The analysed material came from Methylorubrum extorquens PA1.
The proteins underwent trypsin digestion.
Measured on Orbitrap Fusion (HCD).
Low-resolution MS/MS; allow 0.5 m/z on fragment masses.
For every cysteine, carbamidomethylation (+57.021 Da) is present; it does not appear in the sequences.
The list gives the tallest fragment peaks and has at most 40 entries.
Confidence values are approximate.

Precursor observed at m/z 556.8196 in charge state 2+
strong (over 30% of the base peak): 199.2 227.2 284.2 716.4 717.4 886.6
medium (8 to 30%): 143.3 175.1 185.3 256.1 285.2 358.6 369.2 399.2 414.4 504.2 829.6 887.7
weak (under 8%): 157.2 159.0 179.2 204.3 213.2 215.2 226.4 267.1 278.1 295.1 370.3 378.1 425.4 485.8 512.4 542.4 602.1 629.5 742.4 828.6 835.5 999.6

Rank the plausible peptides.
1. LLGLPDIESR (confident)

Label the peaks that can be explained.
175.1 = y1; 504.2 = y4; 716.4 = y6; 358.6 = y6^2+; 829.6 = y7; 886.6 = y8; 999.6 = y9; 227.2 = b2; 284.2 = b3; 157.2 = y1-H2O; 199.2 = a2; 256.1 = a3; 369.2 = a4; 717.4 = y6 iso1; 887.7 = y8 iso1

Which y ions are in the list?
y1, y4, y6, y7, y8 and y9.

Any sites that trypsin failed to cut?
Zero.